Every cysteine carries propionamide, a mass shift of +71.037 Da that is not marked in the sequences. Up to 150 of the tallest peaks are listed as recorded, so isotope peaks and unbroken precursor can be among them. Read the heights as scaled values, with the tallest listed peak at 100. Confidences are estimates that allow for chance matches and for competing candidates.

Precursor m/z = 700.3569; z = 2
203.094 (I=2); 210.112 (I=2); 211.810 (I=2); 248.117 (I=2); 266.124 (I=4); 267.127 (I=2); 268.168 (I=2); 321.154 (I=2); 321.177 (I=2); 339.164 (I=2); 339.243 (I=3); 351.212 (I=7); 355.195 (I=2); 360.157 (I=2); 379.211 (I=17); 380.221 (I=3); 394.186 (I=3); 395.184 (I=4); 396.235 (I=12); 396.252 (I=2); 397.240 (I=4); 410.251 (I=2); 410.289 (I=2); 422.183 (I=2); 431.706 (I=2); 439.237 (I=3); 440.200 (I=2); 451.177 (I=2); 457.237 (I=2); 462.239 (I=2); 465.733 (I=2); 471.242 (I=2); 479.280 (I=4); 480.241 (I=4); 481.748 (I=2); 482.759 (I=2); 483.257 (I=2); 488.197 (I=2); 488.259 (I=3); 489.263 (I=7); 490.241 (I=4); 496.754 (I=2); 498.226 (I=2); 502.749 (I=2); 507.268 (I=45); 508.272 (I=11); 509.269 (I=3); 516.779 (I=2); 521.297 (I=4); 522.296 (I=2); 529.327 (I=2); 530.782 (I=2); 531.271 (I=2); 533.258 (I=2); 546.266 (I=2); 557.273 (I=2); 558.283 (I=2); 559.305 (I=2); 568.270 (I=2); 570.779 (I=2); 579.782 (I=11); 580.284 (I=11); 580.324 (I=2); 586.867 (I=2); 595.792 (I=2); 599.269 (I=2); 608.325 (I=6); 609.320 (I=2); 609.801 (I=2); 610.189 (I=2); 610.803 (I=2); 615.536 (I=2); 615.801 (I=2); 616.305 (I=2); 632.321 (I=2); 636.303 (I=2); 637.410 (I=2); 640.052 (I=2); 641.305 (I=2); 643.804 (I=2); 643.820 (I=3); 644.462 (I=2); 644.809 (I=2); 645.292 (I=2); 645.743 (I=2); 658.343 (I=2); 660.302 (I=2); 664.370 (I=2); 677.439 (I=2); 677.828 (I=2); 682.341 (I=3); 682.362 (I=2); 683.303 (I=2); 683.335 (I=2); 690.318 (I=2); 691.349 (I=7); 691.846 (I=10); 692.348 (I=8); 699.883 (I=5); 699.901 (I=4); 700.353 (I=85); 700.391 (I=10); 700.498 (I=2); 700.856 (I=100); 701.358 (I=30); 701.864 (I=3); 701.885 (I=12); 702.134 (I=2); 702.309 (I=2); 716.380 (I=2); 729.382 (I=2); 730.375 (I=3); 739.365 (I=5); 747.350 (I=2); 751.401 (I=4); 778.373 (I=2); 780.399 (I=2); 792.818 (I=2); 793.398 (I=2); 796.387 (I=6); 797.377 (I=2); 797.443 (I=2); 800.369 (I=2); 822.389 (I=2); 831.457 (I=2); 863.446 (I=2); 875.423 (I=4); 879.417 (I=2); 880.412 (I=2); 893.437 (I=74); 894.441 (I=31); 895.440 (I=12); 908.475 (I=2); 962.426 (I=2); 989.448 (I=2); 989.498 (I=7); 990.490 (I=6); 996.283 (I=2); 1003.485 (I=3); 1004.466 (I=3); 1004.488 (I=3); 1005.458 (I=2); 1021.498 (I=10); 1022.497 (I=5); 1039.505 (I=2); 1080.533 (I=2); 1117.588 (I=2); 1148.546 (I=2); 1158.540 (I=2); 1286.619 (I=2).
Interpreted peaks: 266.124 HQ internal, 321.177 y3, 351.212 a4, 379.211 b4, 394.186 GAHQ internal, 490.241 b5-NH3, 496.754 b10++, 507.268 b5, 508.272 b5 iso1, 521.297 y5, 522.296 y5 iso1, 570.779 y11-H2O++, 579.782 y11++, 580.284 y11++ iso1, 608.325 y6, 691.349 precursor-H2O++, 691.846 precursor-NH3++, 692.348 precursor-NH3++ iso1, 700.353 precursor++, 700.856 precursor++ iso1, 701.358 precursor++ iso2, 701.864 precursor++ iso3, 739.365 y7, 778.373 y8-H2O, 796.387 y8, 875.423 y9-H2O, 879.417 b9, 893.437 y9, 894.441 y9 iso1, 895.440 y9 iso2, 1003.485 y10-H2O, 1004.466 y10-NH3, 1004.488 y10-H2O iso1, 1021.498 y10, 1022.497 y10 iso1, 1148.546 b12-H2O, 1286.619 y13
Peptide: IGAHQPGMSLSSSK [confident, 99%]
Modifications: none
Formula: C58H98N18O20S
Calculated mass: 1398.6925 Da
Precursor mass error: +4.8 ppm
Explained intensity: 66%
Organism: Homo sapiens
Specificity: one end was not made by the enzyme

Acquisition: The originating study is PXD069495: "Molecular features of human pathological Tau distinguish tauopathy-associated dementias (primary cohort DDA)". The sample was taken from Homo sapiens. Conditions of this sample: material: cerebral cortex; clinical group: chronic traumatic encephalopathy; extract: sarkosyl-insoluble fraction. The peptides result from digestion with trypsin. Acquisition was done on timsTOF Pro.